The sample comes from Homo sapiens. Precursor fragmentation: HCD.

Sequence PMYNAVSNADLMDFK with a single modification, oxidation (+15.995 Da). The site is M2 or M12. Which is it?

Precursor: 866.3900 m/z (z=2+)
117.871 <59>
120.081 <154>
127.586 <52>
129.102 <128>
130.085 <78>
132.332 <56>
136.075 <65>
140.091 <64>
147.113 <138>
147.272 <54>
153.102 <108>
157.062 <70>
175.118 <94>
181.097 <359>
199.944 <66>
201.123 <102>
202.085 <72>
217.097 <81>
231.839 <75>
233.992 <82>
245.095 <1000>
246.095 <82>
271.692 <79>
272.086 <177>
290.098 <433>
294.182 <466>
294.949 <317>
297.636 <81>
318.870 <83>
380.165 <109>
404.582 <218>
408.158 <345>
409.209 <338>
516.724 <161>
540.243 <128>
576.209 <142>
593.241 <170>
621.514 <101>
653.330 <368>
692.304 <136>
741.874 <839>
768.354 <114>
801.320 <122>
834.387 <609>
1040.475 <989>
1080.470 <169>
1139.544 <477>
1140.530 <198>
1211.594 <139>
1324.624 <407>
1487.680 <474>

The modification lies on M2, hence PM(ox)YNAVSNADLMDFK. The evidence from b2 at 245.095, y9 at 1040.475 and y10 at 1139.544 fits M2 and not M12.

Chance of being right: 0.99
Ion assignments: 120.081 = imm F, 129.102 = y1-H2O, 130.085 = y1-NH3, 136.075 = imm Y, 147.113 = y1, 181.097 = b2-CH4SO, 217.097 = a2, 245.095 = b2, 294.182 = y2, 380.165 = a3, 408.158 = b3, 409.209 = y3, 540.243 = y4, 576.209 = b5-NH3, 593.241 = b5, 653.330 = y5, 692.304 = b6, 768.354 = y6, 834.387 = precursor-CH4SO++, 1040.475 = y9, 1139.544 = y10, 1324.624 = y12, 1487.680 = y13